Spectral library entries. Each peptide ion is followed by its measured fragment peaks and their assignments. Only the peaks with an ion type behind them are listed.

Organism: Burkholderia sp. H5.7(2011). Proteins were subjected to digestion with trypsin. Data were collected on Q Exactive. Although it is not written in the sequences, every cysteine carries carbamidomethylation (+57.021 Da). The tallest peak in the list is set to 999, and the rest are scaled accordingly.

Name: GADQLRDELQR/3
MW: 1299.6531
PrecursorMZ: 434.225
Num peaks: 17
101.071 487 a2
129.066 225 b2
158.092 42 y1-NH3
175.119 199 y1
187.071 37 int(AD)
244.093 103 b3
303.178 55 y2
408.719 110 y6^2
416.262 73 y3
465.261 195 y7^2
520.285 69 y8-H2O^2
520.778 186 y8-NH3^2
529.290 440 y8^2
545.307 73 y4
578.296 68 y9-NH3^2
586.804 999 y9^2
660.332 70 y5
Confidence: 99%

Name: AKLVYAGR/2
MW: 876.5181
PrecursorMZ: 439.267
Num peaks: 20
72.081 375 imm. V
84.081 490 imm. K-NH3
86.097 417 imm. L/I
136.076 119 imm. Y
158.092 30 y1-NH3
175.119 194 y1
183.112 74 b2-NH3
185.164 79 int(LV-CO)
200.139 445 b2
213.159 60 int(LV)
215.114 43 y2-NH3
286.150 62 y3-NH3
295.211 122 b3-H2O
303.178 88 y3
313.223 128 b3
403.745 100 y7^2
449.216 54 y4-NH3
466.239 458 y4
565.308 680 y5
678.392 999 y6
Confidence: 99%

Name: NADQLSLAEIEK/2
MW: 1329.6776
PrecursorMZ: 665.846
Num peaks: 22
101.071 191 imm. Q
129.102 372 y1-H2O
130.086 82 y1-NH3
147.113 320 y1
158.092 991 a2
169.061 179 b2-NH3
186.087 874 b2
244.092 368 int(DQ)
276.156 106 y2
284.088 193 b3-NH3
301.114 196 b3
315.129 96 int(ADQ)
389.239 194 y3
429.171 110 b4
518.280 209 y4
542.254 113 b5
589.320 300 y5
702.397 221 y6
789.437 999 y7
902.520 609 y8
1013.556 98 y9-NH3
1145.590 226 y10
Confidence: 99%

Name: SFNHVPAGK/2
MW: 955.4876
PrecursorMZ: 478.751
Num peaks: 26
70.066 481 imm. P
72.081 226 imm. V
84.081 537 imm. K-NH3
87.056 329 imm. N
110.072 270 imm. H
120.081 123 imm. F
129.103 606 y1-H2O
130.086 221 y1-NH3
147.113 239 y1
186.124 147 y2-H2O
204.135 380 y2
207.113 827 a2
235.107 217 b2
252.109 131 int(NH)
304.680 123 y6^2
351.176 221 int(NHV)
361.700 220 y7^2
372.225 999 y4
458.216 239 a4
470.244 173 p-NH3^2
471.295 267 y5
486.208 291 b4
557.285 181 a5
585.279 415 b5
608.348 113 y6
722.396 128 y7
Confidence: 99%